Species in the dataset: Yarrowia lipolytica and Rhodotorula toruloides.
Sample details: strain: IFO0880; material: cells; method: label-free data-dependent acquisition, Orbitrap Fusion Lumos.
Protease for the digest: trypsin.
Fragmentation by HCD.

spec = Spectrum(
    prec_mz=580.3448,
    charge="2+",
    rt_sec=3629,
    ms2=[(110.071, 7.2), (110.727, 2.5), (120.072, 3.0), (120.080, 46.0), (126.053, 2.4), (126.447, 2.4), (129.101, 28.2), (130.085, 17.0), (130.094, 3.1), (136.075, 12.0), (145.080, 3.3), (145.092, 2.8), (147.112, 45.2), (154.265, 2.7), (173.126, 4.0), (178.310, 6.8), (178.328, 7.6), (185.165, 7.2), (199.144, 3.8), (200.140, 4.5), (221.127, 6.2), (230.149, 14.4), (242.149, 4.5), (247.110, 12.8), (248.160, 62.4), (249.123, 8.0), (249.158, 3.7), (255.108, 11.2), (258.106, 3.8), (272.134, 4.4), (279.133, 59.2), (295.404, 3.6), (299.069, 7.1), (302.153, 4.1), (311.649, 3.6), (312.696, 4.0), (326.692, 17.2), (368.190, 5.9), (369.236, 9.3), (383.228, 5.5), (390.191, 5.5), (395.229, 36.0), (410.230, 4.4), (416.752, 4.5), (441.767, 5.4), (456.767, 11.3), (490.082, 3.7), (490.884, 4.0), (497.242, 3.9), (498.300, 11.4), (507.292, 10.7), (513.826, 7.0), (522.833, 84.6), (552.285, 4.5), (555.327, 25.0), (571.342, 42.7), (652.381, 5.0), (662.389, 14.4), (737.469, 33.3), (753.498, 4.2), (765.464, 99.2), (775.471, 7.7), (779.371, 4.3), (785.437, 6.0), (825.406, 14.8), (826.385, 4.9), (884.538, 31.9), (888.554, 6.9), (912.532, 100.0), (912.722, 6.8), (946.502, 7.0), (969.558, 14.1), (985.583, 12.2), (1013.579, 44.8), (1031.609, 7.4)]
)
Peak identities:
147.11  y1 +K
248.16  y2 +T
395.23  y3 +F
662.39  y6 +GPI
775.47  y7 +L
888.55  y8 +L
522.83  y9^2+ +R
272.13  b2 +DR
498.30  b4 +LL
555.33  b5 +G
652.38  b6 +P
326.69  b6^2+
765.46  b7 +I
383.23  b7^2+
912.53  b8 +F
456.77  b8^2+
1013.58  b9 +T
507.29  b9^2+
129.10  y1-H2O
130.09  y1-NH3
230.15  y2-H2O
513.83  y9-H2O^2+
255.11  b2-NH3
368.19  b3-NH3
737.47  a7
884.54  a8
985.58  a9
571.34  parent-H2O^2+
221.13  FT-CO internal
249.12  FT internal
120.08  Imm-F
Putative IDs:
* DRLLGPIFTK [confident]
Formula: C54H90N14O14; Monoisotopic mass: 1158.6761 Da; Precursor mass error: -0.9 ppm; Matched intensity: 74%; Measured neutral mass: 1158.675 Da; Residues the ladder does not order: none